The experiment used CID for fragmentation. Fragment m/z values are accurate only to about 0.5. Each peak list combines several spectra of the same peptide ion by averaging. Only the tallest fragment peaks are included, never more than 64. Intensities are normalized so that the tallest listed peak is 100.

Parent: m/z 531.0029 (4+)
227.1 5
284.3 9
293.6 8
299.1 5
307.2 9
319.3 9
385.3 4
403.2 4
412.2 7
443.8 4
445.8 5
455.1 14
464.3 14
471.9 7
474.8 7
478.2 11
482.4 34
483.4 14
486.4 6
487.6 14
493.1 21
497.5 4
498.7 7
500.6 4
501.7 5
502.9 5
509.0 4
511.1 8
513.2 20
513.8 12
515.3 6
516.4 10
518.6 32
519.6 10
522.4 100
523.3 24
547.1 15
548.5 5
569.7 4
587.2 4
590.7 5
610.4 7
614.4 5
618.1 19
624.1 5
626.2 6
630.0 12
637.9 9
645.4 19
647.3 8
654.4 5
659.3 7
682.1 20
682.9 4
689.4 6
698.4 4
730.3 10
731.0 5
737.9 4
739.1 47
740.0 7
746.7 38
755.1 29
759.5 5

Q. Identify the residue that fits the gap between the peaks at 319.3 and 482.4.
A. A residue mass of 163.1, that of tyrosine (Y), matches the observed gap of 163.1.

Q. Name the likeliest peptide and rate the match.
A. FQHSINANHANQNYYTAK
Certainty: high

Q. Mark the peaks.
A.
m/z 319.3: y3
m/z 482.4: y4
m/z 645.4: y5
m/z 759.5: y6
m/z 755.1: y13^2
m/z 307.2: b5^2
m/z 618.1: b11^2
m/z 682.1: b12^2
m/z 455.1: b12^3
m/z 739.1: b13^2
m/z 464.3: y4-18
m/z 516.4: b9-18^2
m/z 385.3: a3
m/z 483.4: y4 isotope

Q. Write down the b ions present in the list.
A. b5, b11, b12 and b13.

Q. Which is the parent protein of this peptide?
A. Serine/threonine-protein kinase cek1 (cek1, P38938), residues 106 to 123.

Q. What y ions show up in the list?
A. y3, y4, y5, y6 and y13.